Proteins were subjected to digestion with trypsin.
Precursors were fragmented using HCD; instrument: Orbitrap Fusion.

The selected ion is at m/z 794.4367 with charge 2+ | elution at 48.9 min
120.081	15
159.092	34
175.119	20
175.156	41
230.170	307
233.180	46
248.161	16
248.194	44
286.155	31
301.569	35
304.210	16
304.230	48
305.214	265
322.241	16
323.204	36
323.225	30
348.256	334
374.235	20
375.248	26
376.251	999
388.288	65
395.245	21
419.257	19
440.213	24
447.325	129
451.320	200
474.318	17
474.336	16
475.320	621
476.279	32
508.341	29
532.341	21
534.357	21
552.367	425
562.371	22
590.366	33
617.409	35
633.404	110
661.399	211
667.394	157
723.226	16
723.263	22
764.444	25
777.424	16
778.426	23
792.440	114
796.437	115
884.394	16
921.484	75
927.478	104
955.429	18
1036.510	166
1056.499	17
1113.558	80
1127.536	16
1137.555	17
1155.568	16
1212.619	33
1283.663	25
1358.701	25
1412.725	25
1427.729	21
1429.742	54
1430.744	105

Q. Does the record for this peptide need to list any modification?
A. Yes; a TMTpro tag on the N-terminus and a TMTpro tag on K8.

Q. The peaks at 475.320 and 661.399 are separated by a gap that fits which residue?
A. The peaks are 186.079 apart, matching tryptophan (W) with residue mass 186.079.

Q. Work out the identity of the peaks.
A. y1+ 451.320, y2+ 552.367, y3+ 667.394, y4+ 796.437, y5+ 927.478, y6+ 1113.558, y7+ 1212.619, b1+ 376.251, b2+ 475.320, b3+ 661.399, b4+ 792.440, b5+ 921.484, b6+ 1036.510, b7+ 1137.555, y2-H2O+ 534.357, y4-H2O+ 778.426, a1+ 348.256, a2+ 447.325, a3+ 633.404, a4+ 764.444, internal VW 286.155, Imm-W 159.092, intact tag 305.214

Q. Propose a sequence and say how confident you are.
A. [TMTpro]-AVWMEDTK[TMTpro]
Confidence: 99%
Next best: none